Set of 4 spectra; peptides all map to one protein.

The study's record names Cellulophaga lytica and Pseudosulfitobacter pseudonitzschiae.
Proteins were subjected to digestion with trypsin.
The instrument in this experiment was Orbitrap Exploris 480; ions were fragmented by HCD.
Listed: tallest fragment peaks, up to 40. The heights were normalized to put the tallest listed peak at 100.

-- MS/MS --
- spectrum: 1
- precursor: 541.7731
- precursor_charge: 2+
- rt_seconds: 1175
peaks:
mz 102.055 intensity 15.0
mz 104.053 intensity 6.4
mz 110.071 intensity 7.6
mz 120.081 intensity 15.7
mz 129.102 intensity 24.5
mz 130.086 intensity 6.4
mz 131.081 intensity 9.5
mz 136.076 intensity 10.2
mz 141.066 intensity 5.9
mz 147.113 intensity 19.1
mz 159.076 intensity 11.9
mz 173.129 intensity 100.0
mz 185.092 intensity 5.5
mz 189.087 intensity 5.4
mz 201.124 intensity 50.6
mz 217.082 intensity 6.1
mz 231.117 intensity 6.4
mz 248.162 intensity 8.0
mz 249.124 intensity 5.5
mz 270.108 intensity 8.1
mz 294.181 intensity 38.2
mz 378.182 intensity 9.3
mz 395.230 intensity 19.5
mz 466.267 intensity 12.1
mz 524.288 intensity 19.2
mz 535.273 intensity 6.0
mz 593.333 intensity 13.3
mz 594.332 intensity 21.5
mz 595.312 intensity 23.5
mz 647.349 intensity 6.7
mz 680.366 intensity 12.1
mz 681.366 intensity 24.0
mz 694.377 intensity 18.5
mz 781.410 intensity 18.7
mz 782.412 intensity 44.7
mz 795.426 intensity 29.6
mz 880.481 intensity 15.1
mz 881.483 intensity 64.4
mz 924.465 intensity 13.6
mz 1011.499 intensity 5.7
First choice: ASETVEAFTK
Est. probability: 0.99
Competing matches: nothing close
Fragment ions: Imm-E (102.055); Imm-F (120.081); y1-H2O+ (129.102); y1-NH3+ (130.086); a2+ (131.081); b2-H2O+ (141.066); y1+ (147.113); b2+ (159.076); y2+ (248.162); b3-H2O+ (270.108); y3+ (395.230); y4+ (466.267); y5+ (595.312); y6+ (694.377); y7+ (795.426); y8+ (924.465); y9+ (1011.499)
Likely co-fragmented peptide: SIVTSPSYVK (2+, m/z 540.80): b2+ (201.124); y5+ (593.333); y6+ (680.366); y7+ (781.410); y8+ (880.481)

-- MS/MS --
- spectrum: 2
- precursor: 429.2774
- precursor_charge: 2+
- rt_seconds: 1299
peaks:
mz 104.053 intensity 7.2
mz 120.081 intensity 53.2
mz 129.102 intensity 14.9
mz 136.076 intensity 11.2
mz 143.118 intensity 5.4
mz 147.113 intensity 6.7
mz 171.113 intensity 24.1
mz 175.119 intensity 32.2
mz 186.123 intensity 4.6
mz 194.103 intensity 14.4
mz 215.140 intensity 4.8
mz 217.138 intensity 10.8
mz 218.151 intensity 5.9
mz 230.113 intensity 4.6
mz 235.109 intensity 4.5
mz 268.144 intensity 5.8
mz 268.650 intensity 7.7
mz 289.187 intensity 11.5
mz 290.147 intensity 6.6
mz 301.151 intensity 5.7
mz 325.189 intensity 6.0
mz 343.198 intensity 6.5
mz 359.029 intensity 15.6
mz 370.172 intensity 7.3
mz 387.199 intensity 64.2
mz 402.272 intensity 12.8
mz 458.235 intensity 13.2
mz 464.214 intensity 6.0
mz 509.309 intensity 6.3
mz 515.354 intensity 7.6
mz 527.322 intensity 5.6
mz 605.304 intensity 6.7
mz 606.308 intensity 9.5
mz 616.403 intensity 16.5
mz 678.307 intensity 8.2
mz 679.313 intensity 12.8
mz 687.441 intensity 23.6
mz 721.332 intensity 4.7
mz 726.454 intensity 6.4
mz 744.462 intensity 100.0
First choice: IGATILAAK
Est. probability: 0.99
Competing matches: nothing close
Fragment ions: y1-H2O+ (129.102); a2+ (143.118); y1+ (147.113); b2+ (171.113); internal TI (215.140); y2+ (218.151); internal GAT (230.113); y3+ (289.187); b4-H2O+ (325.189); b4+ (343.198); y4+ (402.272); y5+ (515.354); y6+ (616.403); y7+ (687.441); y8-H2O+ (726.454); y8+ (744.462)
Likely co-fragmented peptide: GKDYVDFAPDR (3+, m/z 428.21): y1+ (175.119); b2+ (186.123); y2+ (290.147); b3+ (301.151); y3+ (387.199); y4+ (458.235); b4+ (464.214); y5+ (605.304); b6+ (678.307)

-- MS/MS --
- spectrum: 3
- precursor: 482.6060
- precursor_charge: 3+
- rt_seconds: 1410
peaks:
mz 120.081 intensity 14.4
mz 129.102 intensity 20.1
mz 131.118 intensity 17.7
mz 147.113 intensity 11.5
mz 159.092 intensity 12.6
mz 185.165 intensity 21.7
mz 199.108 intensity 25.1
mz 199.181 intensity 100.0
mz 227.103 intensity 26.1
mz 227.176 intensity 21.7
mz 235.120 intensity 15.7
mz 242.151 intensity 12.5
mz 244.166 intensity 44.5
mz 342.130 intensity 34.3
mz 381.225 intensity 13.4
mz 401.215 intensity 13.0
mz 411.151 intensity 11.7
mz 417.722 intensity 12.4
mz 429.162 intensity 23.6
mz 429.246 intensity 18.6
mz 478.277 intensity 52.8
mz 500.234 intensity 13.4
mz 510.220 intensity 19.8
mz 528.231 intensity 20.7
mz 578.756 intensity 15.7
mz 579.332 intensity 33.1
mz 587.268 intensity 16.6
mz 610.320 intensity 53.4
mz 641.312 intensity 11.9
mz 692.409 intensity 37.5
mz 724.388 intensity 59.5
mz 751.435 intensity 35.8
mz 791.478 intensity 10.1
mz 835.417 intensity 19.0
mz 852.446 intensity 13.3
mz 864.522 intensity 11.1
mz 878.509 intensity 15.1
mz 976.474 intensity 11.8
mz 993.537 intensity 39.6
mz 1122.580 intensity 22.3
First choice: LIPEDSVLTPHPK
Est. probability: 0.99
Competing matches: nothing close
Fragment ions: y1-H2O+ (129.102); y1+ (147.113); internal TP (199.108); a2+ (199.181); internal PE (227.103); b2+ (227.176); internal PH (235.120); y2+ (244.166); internal PED (342.130); y3+ (381.225); internal PEDS (429.162); y4+ (478.277); internal PEDSV (528.231); y11++ (610.320); internal PEDSVL (641.312); y6+ (692.409); y7+ (791.478); y8+ (878.509); y9+ (993.537); y10+ (1122.580)

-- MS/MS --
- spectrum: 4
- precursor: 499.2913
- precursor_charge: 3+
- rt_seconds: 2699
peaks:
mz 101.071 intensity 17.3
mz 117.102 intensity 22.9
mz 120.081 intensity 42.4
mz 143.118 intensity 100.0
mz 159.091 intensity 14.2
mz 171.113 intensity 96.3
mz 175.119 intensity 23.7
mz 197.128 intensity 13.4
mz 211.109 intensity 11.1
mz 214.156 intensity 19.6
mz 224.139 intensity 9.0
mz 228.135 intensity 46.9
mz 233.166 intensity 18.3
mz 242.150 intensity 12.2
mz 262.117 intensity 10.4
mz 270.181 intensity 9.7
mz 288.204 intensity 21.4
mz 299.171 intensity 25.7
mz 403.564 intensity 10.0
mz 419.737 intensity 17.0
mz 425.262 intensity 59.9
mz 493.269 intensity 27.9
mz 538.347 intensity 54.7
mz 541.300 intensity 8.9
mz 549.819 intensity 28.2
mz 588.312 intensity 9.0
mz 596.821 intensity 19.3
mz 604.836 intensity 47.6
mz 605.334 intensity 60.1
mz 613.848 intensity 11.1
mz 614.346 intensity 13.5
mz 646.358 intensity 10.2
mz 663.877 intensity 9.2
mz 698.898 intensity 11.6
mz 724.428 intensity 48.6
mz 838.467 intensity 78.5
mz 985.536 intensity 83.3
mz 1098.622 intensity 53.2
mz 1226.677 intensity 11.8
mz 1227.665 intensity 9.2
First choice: VAVQLFNWLHLR
Est. probability: 0.99
Competing matches: nothing close
Fragment ions: Imm-Q (101.071); Imm-F (120.081); a2+ (143.118); Imm-W (159.091); b2+ (171.113); y1+ (175.119); internal QL-CO (214.156); internal VQ (228.135); internal QL (242.150); internal FN (262.117); b3+ (270.181); y2+ (288.204); internal AVQ (299.171); y6++ (419.737); y3+ (425.262); y7++ (493.269); y4+ (538.347); y8-NH3++ (541.300); y8++ (549.819); b10++ (604.836); y9-NH3++ (605.334); y9++ (613.848); y9++ 13C (614.346); y11++ (698.898); y5+ (724.428); y6+ (838.467); y7+ (985.536); y8+ (1098.622); y9+ (1226.677)

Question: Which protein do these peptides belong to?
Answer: Bifunctional NAD(P)H-hydrate repair enzyme (nnrE, F0RHG2, Cellulophaga lytica).

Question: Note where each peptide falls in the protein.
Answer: VAVQLFNWLHLR (31-42), IGATILAAK (260-268), ASETVEAFTK (329-338), LIPEDSVLTPHPK (366-378).

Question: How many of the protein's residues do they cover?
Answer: Coverage: 44 of 514 residues, 9%.